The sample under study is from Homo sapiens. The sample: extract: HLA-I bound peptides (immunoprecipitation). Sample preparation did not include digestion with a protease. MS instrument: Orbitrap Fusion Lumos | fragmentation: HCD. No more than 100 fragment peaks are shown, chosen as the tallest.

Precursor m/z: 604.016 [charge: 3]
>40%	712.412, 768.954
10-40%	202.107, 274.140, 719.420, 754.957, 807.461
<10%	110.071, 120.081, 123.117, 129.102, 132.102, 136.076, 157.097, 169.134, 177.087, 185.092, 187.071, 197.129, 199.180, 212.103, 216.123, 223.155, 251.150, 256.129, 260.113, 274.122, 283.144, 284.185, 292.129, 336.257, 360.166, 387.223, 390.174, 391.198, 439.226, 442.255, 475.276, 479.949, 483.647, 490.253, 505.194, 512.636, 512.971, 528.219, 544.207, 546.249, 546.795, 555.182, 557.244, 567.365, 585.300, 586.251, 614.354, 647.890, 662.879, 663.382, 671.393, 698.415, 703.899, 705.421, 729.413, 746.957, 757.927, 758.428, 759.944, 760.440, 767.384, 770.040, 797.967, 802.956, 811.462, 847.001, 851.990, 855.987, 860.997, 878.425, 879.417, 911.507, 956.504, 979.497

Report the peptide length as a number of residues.
It contains 18 residues.

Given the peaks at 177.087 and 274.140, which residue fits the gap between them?
The separation is 97.053, consistent with proline (P) at residue mass 97.053.

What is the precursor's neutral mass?
Result 1809.026 Da; calc: (m/z − 1.00728) × 3.

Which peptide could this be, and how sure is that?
{"VPVGPRPPRGPLAELPSA": "99%"}

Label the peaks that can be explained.
177.087 -> y2; 274.140 -> y3; 387.223 -> y4; 729.413 -> y14^2; 757.927 -> y15^2; 807.461 -> y16^2; 855.987 -> y17^2; 197.129 -> b2; 647.890 -> b13^2; 712.412 -> b14^2; 768.954 -> b15^2; 860.997 -> b17^2; 256.129 -> y3-H2O; 703.899 -> b14-NH3^2; 759.944 -> b15-H2O^2; 760.440 -> b15-NH3^2; 851.990 -> b17-H2O^2; 169.134 -> a2; 129.102 -> VG-CO internal; 157.097 -> VG internal; 185.092 -> PS internal; 758.428 -> y15^2+i

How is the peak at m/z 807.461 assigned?
m/z 807.461 is identified as y16^2, representing the last 16 residues (VGPRPPRGPLAELPSA), charge 2+.